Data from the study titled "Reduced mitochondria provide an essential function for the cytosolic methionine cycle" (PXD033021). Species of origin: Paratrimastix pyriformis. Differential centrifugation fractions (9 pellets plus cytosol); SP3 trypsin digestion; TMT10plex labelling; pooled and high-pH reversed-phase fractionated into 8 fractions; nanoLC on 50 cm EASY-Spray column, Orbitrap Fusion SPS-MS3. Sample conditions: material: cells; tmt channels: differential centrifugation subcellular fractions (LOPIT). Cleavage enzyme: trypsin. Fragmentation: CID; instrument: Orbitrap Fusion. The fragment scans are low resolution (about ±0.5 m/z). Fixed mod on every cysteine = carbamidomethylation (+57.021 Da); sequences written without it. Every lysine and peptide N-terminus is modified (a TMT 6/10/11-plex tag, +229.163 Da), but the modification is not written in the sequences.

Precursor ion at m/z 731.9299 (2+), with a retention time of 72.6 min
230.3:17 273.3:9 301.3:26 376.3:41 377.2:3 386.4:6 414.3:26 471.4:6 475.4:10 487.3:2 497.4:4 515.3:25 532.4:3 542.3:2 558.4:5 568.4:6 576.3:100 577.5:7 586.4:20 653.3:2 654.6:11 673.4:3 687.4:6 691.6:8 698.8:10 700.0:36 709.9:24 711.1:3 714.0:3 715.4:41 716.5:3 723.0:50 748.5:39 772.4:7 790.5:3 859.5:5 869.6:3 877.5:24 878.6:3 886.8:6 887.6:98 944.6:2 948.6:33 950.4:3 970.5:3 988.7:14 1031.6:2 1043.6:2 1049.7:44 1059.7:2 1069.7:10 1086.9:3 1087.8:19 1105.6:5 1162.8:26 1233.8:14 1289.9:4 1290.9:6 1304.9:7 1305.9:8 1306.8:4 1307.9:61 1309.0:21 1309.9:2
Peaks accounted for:
mz,ion
273.3,a1
301.3,b1
376.3,y1
377.2,y1 isotope
386.4,a2
414.3,b2
475.4,y2
487.3,a3
497.4,b3-18
515.3,b3
568.4,b4-18
576.3,y3
577.5,y3 isotope
586.4,b4
673.4,y4-18
687.4,a5
691.6,y4
715.4,b5
716.5,b5 isotope
723.0,precursor-18^2+
748.5,y5
772.4,b6
869.6,b7-18
877.5,y6
878.6,y6 isotope
887.6,b7
948.6,y7
970.5,b8-18
988.7,b8
1031.6,y8-18
1049.7,y8
1059.7,a9
1069.7,b9-18
1087.8,b9
1162.8,y9
Top hit: ALTAEGDTVK (confident)
Chemical formula: C58[13C]8H113N13[15N]2O21
Calculated mass: 1461.8445 Da
Backbone bonds with an ion: 9 of 9
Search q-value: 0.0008
From protein: E3 ubiquitin-protein ligase HERC2 (PAPYR_6903, A0ABQ8UH86)
Location: 2284-2293
Species: Paratrimastix pyriformis
Precursor neutral mass: 1461.845 Da
Termini: one end was not made by the enzyme
Residues the ladder does not order: none